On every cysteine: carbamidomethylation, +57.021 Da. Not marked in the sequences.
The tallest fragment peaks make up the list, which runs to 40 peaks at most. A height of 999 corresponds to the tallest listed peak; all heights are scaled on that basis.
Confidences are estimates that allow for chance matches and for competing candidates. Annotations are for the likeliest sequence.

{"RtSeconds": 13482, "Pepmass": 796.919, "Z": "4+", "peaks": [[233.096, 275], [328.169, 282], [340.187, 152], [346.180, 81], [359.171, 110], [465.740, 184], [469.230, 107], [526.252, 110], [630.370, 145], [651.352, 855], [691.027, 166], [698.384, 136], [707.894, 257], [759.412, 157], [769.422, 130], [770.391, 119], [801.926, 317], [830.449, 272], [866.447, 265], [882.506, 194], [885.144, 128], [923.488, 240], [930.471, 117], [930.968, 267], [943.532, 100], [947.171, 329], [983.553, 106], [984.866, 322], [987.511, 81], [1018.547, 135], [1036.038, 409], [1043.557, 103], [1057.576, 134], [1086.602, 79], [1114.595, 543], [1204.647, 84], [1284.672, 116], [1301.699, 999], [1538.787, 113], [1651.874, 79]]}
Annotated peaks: b2 at 233.096, b3-H2O at 328.169, PLE internal at 340.187, b3 at 346.180, PFN internal at 359.171, b8++ at 465.740, PLEE internal at 469.230, PLEEG internal at 526.252, y5 at 630.370, y11++ at 651.352, y18+++ at 691.027, y12++ at 707.894, y6 at 759.412, y14++ at 801.926, y7 at 830.449, y15++ at 866.447, y23+++ at 885.144, y24+++ at 923.488, b8 at 930.471, y16++ at 930.968, y8 at 943.532, y25+++ at 947.171, y26+++ at 984.866, y17++ at 987.511, y27+++ at 1018.547, y18++ at 1036.038, b9 at 1043.557, y9 at 1057.576, a10 at 1086.602, b10 at 1114.595, y10 at 1204.647, y11-NH3 at 1284.672, y11 at 1301.699
Best hit: MTLADIERIAPLEEGMLPFNLAEAQRQK (0.99)
Mods: none | Chemical formula: C139H230N38O43S2 | Intensity explained: 90% | Backbone bonds with an ion: 20 of 27 | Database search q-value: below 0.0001 | From protein: Slc25a13 protein (Slc25a13, Q91YK1) | Taxon: Mus musculus | Measured neutral mass: 3183.647 Da

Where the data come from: The sample derives from Mus musculus. Recorded for this sample: material: primary hepatocytes; genotype: liver-specific Cluh knockout. Proteolytic enzyme: trypsin. Instrument: Q Exactive (fragmentation by HCD).